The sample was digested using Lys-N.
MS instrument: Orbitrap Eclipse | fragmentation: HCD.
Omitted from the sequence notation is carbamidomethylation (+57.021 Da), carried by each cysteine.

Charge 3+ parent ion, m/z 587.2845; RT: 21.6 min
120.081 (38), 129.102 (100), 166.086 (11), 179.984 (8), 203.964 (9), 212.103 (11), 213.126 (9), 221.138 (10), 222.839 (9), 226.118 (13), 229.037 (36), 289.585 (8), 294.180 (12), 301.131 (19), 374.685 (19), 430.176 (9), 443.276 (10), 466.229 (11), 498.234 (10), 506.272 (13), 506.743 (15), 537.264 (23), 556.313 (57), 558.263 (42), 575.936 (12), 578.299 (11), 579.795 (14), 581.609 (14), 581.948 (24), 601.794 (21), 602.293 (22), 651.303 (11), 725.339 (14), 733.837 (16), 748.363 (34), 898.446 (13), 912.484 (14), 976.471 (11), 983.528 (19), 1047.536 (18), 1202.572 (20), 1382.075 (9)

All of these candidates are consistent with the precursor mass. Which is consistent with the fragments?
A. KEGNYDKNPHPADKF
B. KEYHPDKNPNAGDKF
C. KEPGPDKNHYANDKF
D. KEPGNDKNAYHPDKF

The answer is B.

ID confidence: 99%
Fragment annotation: 120.08 is imm F, 166.09 is y1+, 294.18 is y2+, 374.69 is y7++, 466.23 is y4+, 498.23 is b8-NH3++, 506.74 is b8++, 537.26 is y5+, 558.26 is b4+, 581.61 is prec-NH3+++, 581.95 is prec-NH3+++ 13C, 601.79 is y11++, 602.29 is y11++ 13C, 651.30 is y6+, 733.84 is b13++, 748.36 is y7+, 898.45 is b7+, 1202.57 is y11+